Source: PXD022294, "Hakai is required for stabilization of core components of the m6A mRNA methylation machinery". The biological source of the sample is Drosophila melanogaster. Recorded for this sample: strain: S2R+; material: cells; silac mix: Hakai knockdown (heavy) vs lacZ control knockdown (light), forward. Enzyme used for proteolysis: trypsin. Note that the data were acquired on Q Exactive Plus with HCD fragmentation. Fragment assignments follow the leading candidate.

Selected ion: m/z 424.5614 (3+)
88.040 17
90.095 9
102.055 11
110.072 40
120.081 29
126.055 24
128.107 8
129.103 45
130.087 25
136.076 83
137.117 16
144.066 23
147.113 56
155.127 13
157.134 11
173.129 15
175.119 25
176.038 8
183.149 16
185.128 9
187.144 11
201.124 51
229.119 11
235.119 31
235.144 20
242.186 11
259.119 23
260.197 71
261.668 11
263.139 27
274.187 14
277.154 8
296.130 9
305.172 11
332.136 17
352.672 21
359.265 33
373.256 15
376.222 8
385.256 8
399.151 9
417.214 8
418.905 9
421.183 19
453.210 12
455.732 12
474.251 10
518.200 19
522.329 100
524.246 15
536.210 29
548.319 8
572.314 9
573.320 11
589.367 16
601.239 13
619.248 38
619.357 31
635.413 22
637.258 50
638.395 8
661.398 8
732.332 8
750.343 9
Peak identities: 522.329 [y4]; 136.076 [immonium Y]; 260.197 [y2]; 147.113 [y1]; 637.258 [b6]; 129.103 [y1-H2O]; 110.072 [immonium H]; 619.248 [b6-H2O]; 359.265 [y3]; 235.119 [b2]; 536.210 [b5]; 263.139 [int YV]; 130.087 [y1-NH3]; 635.413 [y5]; 235.144 [int YV-CO]; 421.183 [b4]; 518.200 [b5-H2O]; 332.136 [b3-H2O]; 88.040 [immonium D]; 242.186 [y2-H2O]; 261.668 [y4^2+]; 750.343 [b7]; 399.151 [int PDAD]; 376.222 [int LYV]; 277.154 [int LY]; 732.332 [b7-H2O]
Peptide call: HPDADTLYVLK, secure
Modifications: none | Share of listed intensity explained: 59% | Bond coverage: 8 of 10 | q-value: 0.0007 | Species: Drosophila melanogaster | Precursor neutral mass: 1270.662 Da | Order taken from the database: H1-P2, D3-A4